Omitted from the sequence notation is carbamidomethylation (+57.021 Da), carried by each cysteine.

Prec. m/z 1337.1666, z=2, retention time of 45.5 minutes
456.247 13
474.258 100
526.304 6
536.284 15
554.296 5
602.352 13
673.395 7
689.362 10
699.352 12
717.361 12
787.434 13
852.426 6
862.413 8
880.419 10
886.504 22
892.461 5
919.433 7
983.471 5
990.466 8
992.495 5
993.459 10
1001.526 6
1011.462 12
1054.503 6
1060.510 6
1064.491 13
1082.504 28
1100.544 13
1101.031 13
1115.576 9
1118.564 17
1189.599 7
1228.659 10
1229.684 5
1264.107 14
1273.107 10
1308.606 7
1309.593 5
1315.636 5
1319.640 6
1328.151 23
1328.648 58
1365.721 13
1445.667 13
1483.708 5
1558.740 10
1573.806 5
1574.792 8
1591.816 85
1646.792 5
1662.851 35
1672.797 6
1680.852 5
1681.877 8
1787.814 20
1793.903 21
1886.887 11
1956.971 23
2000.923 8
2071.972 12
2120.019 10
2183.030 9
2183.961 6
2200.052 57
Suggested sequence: KN[Ammonia-loss]GGTLYYMAPEHLNDVNAKPTEK [likely]
Measured neutral mass: 2672.319 Da
Fragment annotation:
mz,ion
456.247,y4-H2O
474.258,y4
526.304,a6
536.284,b6-H2O
554.296,b6
602.352,y5
673.395,y6
689.362,a7
699.352,b7-H2O
717.361,b7
787.434,y7
852.426,a8
862.413,b8-H2O
880.419,b8
886.504,y8
983.471,a9
993.459,b9-H2O
1001.526,y9
1011.462,b9
1054.503,a10
1060.510,y18++
1064.491,b10-H2O
1082.504,b10
1100.544,b20++
1115.576,y10
1228.659,y11
1264.107,b23++
1273.107,y23++
1308.606,b12
1328.151,precursor-H2O++
1328.648,precursor-NH3++
1365.721,y12
1445.667,b13
1558.740,b14
1573.806,y14-H2O
1574.792,y14-NH3
1591.816,y14
1662.851,y15
1672.797,b15
1787.814,b16
1793.903,y16
1886.887,b17
1956.971,y17
2000.923,b18
2071.972,b19
2120.019,y18
2183.030,b20-NH3
2200.052,b20

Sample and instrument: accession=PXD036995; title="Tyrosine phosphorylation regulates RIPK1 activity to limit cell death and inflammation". Biological source: Homo sapiens. The protease here was trypsin. The spectra come from Orbitrap Fusion, and fragmentation was by HCD.